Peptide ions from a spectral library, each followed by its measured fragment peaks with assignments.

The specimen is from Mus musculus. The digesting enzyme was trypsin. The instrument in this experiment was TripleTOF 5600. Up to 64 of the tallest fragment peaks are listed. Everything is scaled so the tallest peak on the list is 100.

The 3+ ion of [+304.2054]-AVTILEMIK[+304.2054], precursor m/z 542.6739
141.098 24
143.104 19
145.100 10
145.111 15
147.110 18
153.111 15
161.116 10
162.097 15
163.102 10
165.118 12
172.116 9
175.120 9
187.147 10
199.182 9
201.183 52
203.184 25
205.190 10
215.145 16
217.134 12
219.194 18
221.196 17
243.129 10
304.232 13
305.209 32 tag ion
319.169 21
376.245 70 b_1
390.291 9
418.297 34
447.313 10
450.319 10
451.315 100 y_1
451.337 13
475.315 47 b_2
475.329 15
488.331 10
532.336 34
534.330 9
546.339 18
546.371 12
547.360 12
548.366 16 a_3
557.355 13
558.348 57 b_3-H2O
558.367 44
564.401 42 y_2
564.427 12
576.352 36 y_7(2+)
576.375 55 b_3
617.406 11
646.421 12
659.442 15
661.464 10
662.394 11
671.440 38 b_4-H2O
683.446 10
689.450 56 b_4
695.435 24 y_3
730.382 31
731.462 9
802.543 44 b_5
824.491 14 y_4
931.572 38 b_6
937.583 9 y_5
1109.578 12
Probability correct: 0.99

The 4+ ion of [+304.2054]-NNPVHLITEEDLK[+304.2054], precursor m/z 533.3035
102.055 10 E immonium
110.071 83 H immonium
129.100 6
130.086 7
136.076 8
141.094 8
143.098 8
143.108 8
145.098 8
145.108 11
147.108 14
160.087 34
163.109 8
166.102 6
175.119 7
201.124 14
201.182 55
203.102 6
203.184 19
205.190 10
215.119 7
219.193 33
221.193 13
223.156 11 internal HL-CO
231.102 9
241.079 8
251.149 11 internal HL
305.209 16 tag ion
305.214 19
317.210 7
323.181 12
323.224 10
334.185 6 internal PVH
346.224 10
364.240 7
404.278 7
418.295 6
419.253 27 b_1
420.239 5
440.282 9
450.316 8
451.315 90 y_1
476.281 8
516.280 6 b_2-NH3
564.399 14 y_2
630.328 9
630.348 10
630.351 28 b_3
631.370 6
679.431 6 y_3
684.402 7
701.420 24 a_4
701.446 8
712.397 7 b_4-NH3
729.416 100 b_4
838.484 10 a_5
849.442 6 b_5-NH3
866.472 11
866.475 52 b_5
866.498 6
979.563 33 b_6
1092.652 9 b_7
1175.683 15 b_8-H2O
1566.801 7 b_11
Probability correct: 0.99

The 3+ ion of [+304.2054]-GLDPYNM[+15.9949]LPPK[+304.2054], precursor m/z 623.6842
136.076 22 Y immonium
141.095 17
143.103 7
145.110 9
147.111 21
155.082 7
158.090 6
160.089 51
162.093 9
165.118 28
166.102 7
171.059 11
201.184 35
203.185 15
215.126 7
219.194 19
221.195 15
223.205 5
233.092 6
233.132 11
250.120 6
262.088 8
305.213 14 tag ion
317.202 9
323.214 12 y_3(2+)
362.236 17 b_1
375.172 14 internal NM[+15.9949]L
388.253 6
429.233 16
435.201 5
447.320 8 a_2
451.320 52 y_1
452.237 6
452.251 10
458.203 6
461.300 6
475.324 12 b_2
483.346 5
502.314 5
504.306 6
522.203 6 internal PYNM[+15.9949]
538.351 7
548.369 36 y_2
548.379 11
548.394 7
575.356 5
590.344 100 b_3
645.420 38 y_3
646.389 13
646.407 12
662.357 6
687.399 16 b_4
706.397 9
711.313 8
759.473 7
826.352 9
850.446 7
850.465 9 b_5
891.521 6
923.427 8
964.496 14 b_6
964.519 13
1111.524 7
1111.553 7 b_7
Probability correct: 0.99

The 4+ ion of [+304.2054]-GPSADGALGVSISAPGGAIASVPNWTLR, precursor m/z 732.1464
141.093 6
143.100 4
147.107 5
155.081 5 internal PG
173.129 7 internal SI-CO
175.119 10 y_1
201.124 5 internal SI
201.184 7
203.183 5
212.103 21 internal PN
219.193 5
221.197 5
255.087 15
255.142 8
257.094 8
270.147 4
283.139 24 internal APGG
305.206 6
362.232 17 b_1
368.230 5
395.203 5
396.228 10
423.192 8
430.725 4
439.259 4
451.315 9
467.263 9 internal PGGAIA
487.259 4
499.222 5
528.313 4 b_3-H2O
536.281 5
546.323 5 b_3
575.335 4 y_4
605.313 13
617.348 4 b_4
769.401 5 y_6-NH3
783.463 5
786.422 100
786.427 4 y_6
787.445 18
789.402 26 b_6
789.438 6
815.446 4
832.426 5
832.451 7
832.474 6
860.438 56 b_7
861.419 5
885.491 8 y_7
942.500 13
972.529 41 y_8
973.549 10
1030.509 10
1030.541 41 b_9
1030.592 9
1041.565 8
1043.561 35 y_9
1044.586 7
1129.615 7 b_10
1156.642 11 y_10
1198.636 6 b_11-H2O
1284.703 5 y_12
1438.768 12 y_14
1438.798 8
Probability correct: 0.99